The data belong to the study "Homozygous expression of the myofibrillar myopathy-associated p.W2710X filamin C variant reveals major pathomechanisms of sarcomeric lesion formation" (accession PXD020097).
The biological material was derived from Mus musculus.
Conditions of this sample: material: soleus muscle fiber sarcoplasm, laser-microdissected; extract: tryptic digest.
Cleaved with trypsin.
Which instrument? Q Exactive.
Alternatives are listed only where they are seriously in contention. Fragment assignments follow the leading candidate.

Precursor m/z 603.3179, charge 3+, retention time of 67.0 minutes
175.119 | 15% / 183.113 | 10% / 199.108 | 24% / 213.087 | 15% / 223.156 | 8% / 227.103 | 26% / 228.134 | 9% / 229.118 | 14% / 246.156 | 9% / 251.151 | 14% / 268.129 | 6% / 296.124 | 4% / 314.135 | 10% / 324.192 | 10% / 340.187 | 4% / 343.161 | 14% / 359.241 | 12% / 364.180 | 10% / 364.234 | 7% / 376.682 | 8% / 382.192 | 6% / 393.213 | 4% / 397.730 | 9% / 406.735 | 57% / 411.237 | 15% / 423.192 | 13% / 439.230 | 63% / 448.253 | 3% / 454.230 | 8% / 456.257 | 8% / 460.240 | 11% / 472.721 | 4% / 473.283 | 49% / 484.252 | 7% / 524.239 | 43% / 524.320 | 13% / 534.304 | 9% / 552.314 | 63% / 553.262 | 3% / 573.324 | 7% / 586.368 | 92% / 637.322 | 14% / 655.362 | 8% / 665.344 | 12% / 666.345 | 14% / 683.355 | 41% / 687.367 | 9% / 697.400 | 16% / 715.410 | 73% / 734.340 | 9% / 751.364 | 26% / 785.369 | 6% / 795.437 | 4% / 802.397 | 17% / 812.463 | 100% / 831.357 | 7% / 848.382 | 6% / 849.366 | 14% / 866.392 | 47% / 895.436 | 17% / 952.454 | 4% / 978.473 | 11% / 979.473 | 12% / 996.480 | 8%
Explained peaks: y1 +R = 175.119 | y2 +A = 246.156 | y3 +L = 359.241 | y4 +N = 473.283 | y5 +I = 586.368 | y6 +E = 715.410 | y7 +P = 812.463 | y7^2 = 406.735 | b4 = 439.230 | b5 +I = 552.314 | b6 +M = 683.355 | b8 +PD = 895.436 | b9 +T = 996.480 | y4-17 = 456.257 | y6-18 = 697.400 | y7-17 = 795.437 | y7-18^2 = 397.730 | y8-18^2 = 448.253 | b5-18 = 534.304 | b6-18 = 665.344 | b9-18 = 978.473 | a4 = 411.237 | a5 = 524.320 | a6 = 655.362 | internal TP = 199.108 | internal PD = 213.087 | internal IH-28 = 223.156 | internal PE = 227.103 | internal IN = 228.134 | internal IH = 251.151 | internal PDT-18 = 296.124 | internal PDT = 314.135 | internal PEI = 340.187 | internal IHI = 364.234 | internal HIM = 382.192 | internal PEIN = 454.230 | b9-18 M+1 = 979.473
Candidate: TSIHIMPDTPEINLAR - 99%
Molecular formula: C78H130N22O25S; Theoretical neutral mass: 1806.9298 Da; Matched intensity: 72%; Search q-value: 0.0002; Protein: Nebulin (Neb, A0A571BF58); Order not fixed by the main ion series: T1-H4, P7-D8